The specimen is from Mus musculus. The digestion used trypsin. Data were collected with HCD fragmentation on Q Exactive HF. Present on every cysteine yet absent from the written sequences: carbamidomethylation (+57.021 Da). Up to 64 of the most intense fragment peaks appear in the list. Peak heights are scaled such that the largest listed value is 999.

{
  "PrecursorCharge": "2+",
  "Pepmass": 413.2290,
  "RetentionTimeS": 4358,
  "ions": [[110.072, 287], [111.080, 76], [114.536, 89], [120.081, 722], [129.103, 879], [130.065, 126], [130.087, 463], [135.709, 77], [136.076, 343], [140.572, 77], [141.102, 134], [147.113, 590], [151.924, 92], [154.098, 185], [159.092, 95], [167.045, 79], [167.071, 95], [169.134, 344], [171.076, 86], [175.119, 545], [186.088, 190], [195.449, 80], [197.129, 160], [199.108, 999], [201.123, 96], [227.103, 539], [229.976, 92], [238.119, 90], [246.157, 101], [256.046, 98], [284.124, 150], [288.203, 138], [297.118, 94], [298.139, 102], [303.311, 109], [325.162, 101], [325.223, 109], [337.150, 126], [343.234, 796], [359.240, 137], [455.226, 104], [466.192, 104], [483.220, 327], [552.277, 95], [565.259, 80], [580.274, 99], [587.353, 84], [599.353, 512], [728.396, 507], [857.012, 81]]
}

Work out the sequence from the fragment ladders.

From precursor m/z 413.2290 and charge 2+, the neutral mass comes to 824.443 Da.

Stepping through the y ions from the C-terminus, beginning from water plus a proton (19.018):
y1 147.113: +128.095 = K
y3 343.234: +196.121 = maybe P + V; order not shown
y ion 599.353: +256.119 = perhaps Q + Q
y ion 728.396: +129.043 = E
From the last y ion to the whole peptide (MH+): 97.05 = P

b series from the N-terminal end, starting value H+ (1.007):
b2 227.103: +226.096 = maybe E + P; order not shown
b3 284.124: +57.021 = G
b5 483.220: +199.096 = maybe A + Q; order not shown
b6 580.274: +97.054 = P
Subtract the last b ion from the whole peptide (MH+, less water): 227.17 = maybe K + V; order not shown

Given the precursor mass, the b ion at 580.274 and the y ion at 147.113 break bonds that are 99.07 apart: V

Putting the steps together: PEG<199.096>PVK. This is not a full sequence.

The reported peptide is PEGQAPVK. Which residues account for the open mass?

QA weighs 199.096, for the gap of 199.096.
Peptide mass: 824.439 Da (calculated).

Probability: 99%
Assignments: 129.103 (y1-H2O); 130.087 (y1-NH3); 147.113 (y1); 169.134 (internal PV-CO); 186.088 (internal GQ); 197.129 (internal PV); 199.108 (a2); 227.103 (b2); 284.124 (b3); 325.223 (y3-H2O); 343.234 (y3); 455.226 (a5); 466.192 (b5-NH3); 483.220 (b5); 552.277 (a6); 580.274 (b6); 599.353 (y6); 728.396 (y7)